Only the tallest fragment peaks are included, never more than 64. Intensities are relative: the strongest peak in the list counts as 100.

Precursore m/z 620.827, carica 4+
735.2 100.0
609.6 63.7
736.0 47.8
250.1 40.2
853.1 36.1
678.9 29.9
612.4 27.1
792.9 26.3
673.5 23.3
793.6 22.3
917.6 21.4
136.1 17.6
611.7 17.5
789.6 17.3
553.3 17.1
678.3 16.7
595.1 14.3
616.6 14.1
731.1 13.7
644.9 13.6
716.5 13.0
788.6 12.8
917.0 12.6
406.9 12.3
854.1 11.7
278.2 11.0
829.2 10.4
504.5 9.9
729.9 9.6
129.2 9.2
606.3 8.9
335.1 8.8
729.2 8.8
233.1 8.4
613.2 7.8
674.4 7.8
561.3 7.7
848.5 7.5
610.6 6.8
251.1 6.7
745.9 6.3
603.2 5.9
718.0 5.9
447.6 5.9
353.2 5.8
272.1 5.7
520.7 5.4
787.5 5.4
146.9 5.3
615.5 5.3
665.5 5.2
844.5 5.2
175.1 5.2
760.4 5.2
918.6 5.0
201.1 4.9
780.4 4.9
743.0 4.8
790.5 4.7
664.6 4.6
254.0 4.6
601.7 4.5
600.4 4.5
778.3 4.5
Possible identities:
1) NYGITVKEDDQPLLIHRPSER (confidence 0.99)
Modified residues: none | Calculated mass: 2479.2819 Da | Matched intensity: 48% | Order not shown by the fragments: I4-T5, P12-L13, L14-E20
Fragment assignments:
136.1  imm(Y)
175.1  y1
250.1  a2
278.2  b2
335.1  b3
406.9  y10(3+)
504.5  y8(2+)
609.6  y10(2+)
611.7  y15(3+)
616.6  prec-H2O(4+)
644.9  y16(3+)
673.5  y11(2+)
731.1  y12(2+)
735.2  y19(3+)
788.6  y13(2+)
789.6  y20(3+)
853.1  y14(2+)
917.0  y15(2+)

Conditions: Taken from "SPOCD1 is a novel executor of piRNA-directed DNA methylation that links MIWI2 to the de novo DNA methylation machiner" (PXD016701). Species: Mus musculus. Recorded for this sample: material: foetal testis; time: embryonic day 16.5; genotype: Spocd1 HA-tagged (Spocd1HA/+); treatment: benzonase; extract: anti-HA immunoprecipitation. Proteins were proteolysed with trypsin. Peptides were fragmented with HCD and the spectra were recorded on Orbitrap Fusion Lumos. Fragment m/z values are accurate only to about 0.5.